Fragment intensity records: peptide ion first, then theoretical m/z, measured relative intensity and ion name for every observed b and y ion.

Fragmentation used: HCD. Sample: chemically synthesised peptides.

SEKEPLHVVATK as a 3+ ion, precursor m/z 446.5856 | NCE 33
147.113 = 585 "y(1)";
173.092 = 73 "b(3)^2+";
217.082 = 488 "b(2)";
248.160 = 549 "y(2)";
286.140 = 85 "b(5)^2+";
319.198 = 500 "y(3)";
327.700 = 598 "y(6)^2+";
345.177 = 98 "b(3)";
384.242 = 85 "y(7)^2+";
411.211 = 1000 "b(7)^2+";
418.266 = 683 "y(4)";
432.769 = 524 "y(8)^2+";
460.745 = 402 "b(8)^2+";
474.219 = 378 "b(4)";
497.290 = 61 "y(9)^2+";
510.280 = 171 "b(9)^2+";
517.334 = 671 "y(5)";
545.798 = 122 "b(10)^2+";
561.338 = 293 "y(10)^2+";
571.272 = 122 "b(5)";
596.322 = 24 "b(11)^2+";
625.859 = 24 "y(11)^2+";
654.393 = 390 "y(6)";
684.356 = 390 "b(6)";
767.477 = 85 "y(7)";
821.415 = 134 "b(7)";
864.530 = 415 "y(8)";
920.484 = 24 "b(8)";
993.573 = 61 "y(9)"

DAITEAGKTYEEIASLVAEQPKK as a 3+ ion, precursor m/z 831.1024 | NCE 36
147.113 = 110 "y(1)";
187.071 = 380 "b(2)";
275.208 = 90 "y(2)";
300.155 = 470 "b(3)";
350.703 = 20 "y(6)^2+";
372.261 = 1000 "y(3)";
400.237 = 80 "y(7)^2+";
401.203 = 260 "b(4)";
456.779 = 50 "y(8)^2+";
500.319 = 200 "y(4)";
530.246 = 100 "b(5)";
535.814 = 70 "y(10)^2+";
590.280 = 140 "b(11)^2+";
592.356 = 20 "y(11)^2+";
601.283 = 130 "b(6)";
629.362 = 230 "y(5)";
654.801 = 310 "b(12)^2+";
658.304 = 40 "b(7)";
700.399 = 830 "y(6)";
711.343 = 110 "b(13)^2+";
746.862 = 50 "b(14)^2+";
786.399 = 30 "b(8)";
790.378 = 30 "b(15)^2+";
799.467 = 780 "y(7)";
853.454 = 20 "y(15)^2+";
887.447 = 80 "b(9)";
912.551 = 230 "y(8)";
917.501 = 20 "y(16)^2+";
946.012 = 50 "y(17)^2+";
981.531 = 80 "y(18)^2+";
999.583 = 490 "y(9)";
1046.052 = 50 "y(19)^2+";
1050.510 = 60 "b(10)";
1070.620 = 420 "y(10)";
1096.576 = 170 "y(20)^2+";
1153.118 = 20 "y(21)^2+";
1179.553 = 100 "b(11)";
1183.704 = 60 "y(11)";
1308.595 = 230 "b(12)";
1312.747 = 30 "y(12)"

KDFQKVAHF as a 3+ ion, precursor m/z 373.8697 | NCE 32
166.086 = 590 "y(1)";
237.129 = 20 "y(4)^2+";
244.129 = 120 "b(2)";
301.176 = 40 "y(5)^2+";
303.145 = 1000 "y(2)";
365.206 = 80 "y(6)^2+";
374.182 = 800 "y(3)";
391.198 = 370 "b(3)";
438.740 = 100 "y(7)^2+";
473.251 = 440 "y(4)";
477.761 = 30 "b(8)^2+";
496.253 = 150 "y(8)^2+";
519.256 = 40 "b(4)";
601.346 = 260 "y(5)";
647.351 = 40 "b(5)";
729.404 = 70 "y(6)"

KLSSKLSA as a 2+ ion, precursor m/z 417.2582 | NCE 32
177.087 = 750 "y(2)";
242.186 = 167 "b(2)";
290.171 = 56 "y(3)";
329.218 = 139 "b(3)";
372.734 = 56 "b(7)^2+";
416.250 = 1000 "b(4)";
418.266 = 167 "y(4)";
505.298 = 139 "y(5)";
544.345 = 222 "b(5)";
592.330 = 778 "y(6)";
657.429 = 139 "b(6)";
705.414 = 500 "y(7)"

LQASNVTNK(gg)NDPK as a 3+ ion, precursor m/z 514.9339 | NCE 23
147.113 = 10 "y(1)";
242.150 = 220 "b(2)";
244.166 = 420 "y(2)";
313.187 = 30 "b(3)";
415.212 = 10 "y(6)^2+";
465.736 = 30 "y(7)^2+";
473.235 = 30 "y(4)";
514.262 = 80 "b(5)";
515.270 = 1000 "y(8)^2+";
535.783 = 10 "b(9)^2+";
572.291 = 30 "y(9)^2+";
613.330 = 50 "b(6)";
615.807 = 60 "y(10)^2+";
650.318 = 290 "b(11)^2+";
651.326 = 630 "y(11)^2+";
714.378 = 10 "b(7)";
715.355 = 140 "y(12)^2+";
829.416 = 70 "y(6)";
930.464 = 50 "y(7)"

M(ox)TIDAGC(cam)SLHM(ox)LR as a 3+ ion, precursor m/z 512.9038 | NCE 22
249.090 = 240 "b(2)";
286.652 = 10 "y(4)^2+";
362.174 = 70 "b(3)";
386.710 = 20 "y(6)^2+";
435.238 = 30 "y(3)";
466.726 = 40 "y(7)^2+";
495.236 = 220 "y(8)^2+";
530.755 = 310 "y(9)^2+";
572.297 = 70 "y(4)";
588.268 = 1000 "y(10)^2+";
644.810 = 940 "y(11)^2+";
695.334 = 220 "y(12)^2+";
772.413 = 20 "y(6)"